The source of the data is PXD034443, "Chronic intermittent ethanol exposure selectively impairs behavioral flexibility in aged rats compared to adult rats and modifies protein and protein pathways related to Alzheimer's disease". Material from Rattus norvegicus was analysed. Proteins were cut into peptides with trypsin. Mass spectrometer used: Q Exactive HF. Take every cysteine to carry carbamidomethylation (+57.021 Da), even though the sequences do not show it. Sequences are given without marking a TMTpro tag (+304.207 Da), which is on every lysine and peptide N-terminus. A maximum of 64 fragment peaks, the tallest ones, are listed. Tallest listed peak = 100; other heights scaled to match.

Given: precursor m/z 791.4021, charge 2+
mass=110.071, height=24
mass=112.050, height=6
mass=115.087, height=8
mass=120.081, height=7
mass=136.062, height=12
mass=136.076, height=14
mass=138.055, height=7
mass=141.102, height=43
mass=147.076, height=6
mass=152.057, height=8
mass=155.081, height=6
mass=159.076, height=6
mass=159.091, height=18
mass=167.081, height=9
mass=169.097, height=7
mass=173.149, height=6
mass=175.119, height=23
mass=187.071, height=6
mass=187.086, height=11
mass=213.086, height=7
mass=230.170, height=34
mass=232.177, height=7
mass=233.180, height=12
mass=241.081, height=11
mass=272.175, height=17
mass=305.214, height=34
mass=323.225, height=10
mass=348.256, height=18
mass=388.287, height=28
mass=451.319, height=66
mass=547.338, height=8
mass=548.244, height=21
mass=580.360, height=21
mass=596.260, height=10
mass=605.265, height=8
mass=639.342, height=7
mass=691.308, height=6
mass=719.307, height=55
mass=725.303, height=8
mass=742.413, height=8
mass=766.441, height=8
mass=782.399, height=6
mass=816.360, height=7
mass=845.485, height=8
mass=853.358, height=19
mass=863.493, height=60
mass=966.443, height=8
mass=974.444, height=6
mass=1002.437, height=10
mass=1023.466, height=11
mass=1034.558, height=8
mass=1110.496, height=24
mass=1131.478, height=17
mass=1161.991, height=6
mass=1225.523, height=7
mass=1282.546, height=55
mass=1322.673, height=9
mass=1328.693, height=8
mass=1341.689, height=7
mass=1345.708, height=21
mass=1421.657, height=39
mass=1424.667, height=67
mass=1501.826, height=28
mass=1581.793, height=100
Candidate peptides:
1. Y[Phospho]GNPWEK (99%)
Modifications: phosphorylation on Y1
Molecular formula: C58[13C]14H107N12[15N]4O21P
Theoretical neutral mass: 1580.7885 Da
Precursor error: +0.7 ppm
Share of listed intensity explained: 41%
Bond coverage: 6 of 6
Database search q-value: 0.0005
Precursor neutral mass: 1580.790 Da
Residues whose order the peaks leave open: none
Matched peaks:
451.32	y1
580.36	y2
766.44	y3
863.49	y4
1034.56	y6
548.24	b1
605.27	b2
719.31	b3
816.36	b4
1002.44	b5
1131.48	b6
845.49	y4-H2O
691.31	a3
974.44	a5
742.41	parent-H3PO4^2+
782.40	parent-H2O^2+
1581.79	parent
136.08	imm(Y)
159.09	imm(W)
305.21	whole tag